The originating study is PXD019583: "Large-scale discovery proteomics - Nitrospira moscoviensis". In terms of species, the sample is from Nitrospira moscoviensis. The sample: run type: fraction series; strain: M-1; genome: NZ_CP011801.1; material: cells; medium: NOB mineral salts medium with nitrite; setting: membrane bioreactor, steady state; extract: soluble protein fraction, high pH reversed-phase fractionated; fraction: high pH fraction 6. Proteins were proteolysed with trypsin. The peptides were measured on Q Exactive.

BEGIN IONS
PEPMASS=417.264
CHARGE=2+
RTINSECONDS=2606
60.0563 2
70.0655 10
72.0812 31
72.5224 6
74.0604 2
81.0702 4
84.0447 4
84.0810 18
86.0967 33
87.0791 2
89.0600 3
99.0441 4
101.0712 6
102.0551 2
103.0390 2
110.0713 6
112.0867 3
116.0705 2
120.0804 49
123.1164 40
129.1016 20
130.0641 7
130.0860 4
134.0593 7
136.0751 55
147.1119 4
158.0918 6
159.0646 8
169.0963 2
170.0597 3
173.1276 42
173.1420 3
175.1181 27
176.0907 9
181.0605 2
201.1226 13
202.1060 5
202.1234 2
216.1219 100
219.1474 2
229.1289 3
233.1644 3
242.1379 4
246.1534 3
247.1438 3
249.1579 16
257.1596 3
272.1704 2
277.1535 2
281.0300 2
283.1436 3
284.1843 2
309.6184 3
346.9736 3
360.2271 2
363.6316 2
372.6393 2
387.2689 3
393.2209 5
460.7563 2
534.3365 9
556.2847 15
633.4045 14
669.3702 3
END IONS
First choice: TVVFIVR (confidence 0.98)
Modified residues: none
Theoretical neutral mass: 832.5171 Da
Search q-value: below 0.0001
From protein: Uncharacterized protein (NITMOv2_1626, A0A0K2GAS9)
Organism: Nitrospira moscoviensis
Measured neutral mass: 832.513 Da
Matched peaks:
175.1181,y1
387.2689,y3
534.3365,y4
633.4045,y5
201.1226,b2
158.0918,y1-17
257.1596,y2-17
74.0604,a1
173.1276,a2
360.2271,internal-VFI
72.0812,Imm-V
86.0967,Imm-L/I
112.0867,Imm-R-17
120.0804,Imm-F
202.1234,b2 iso1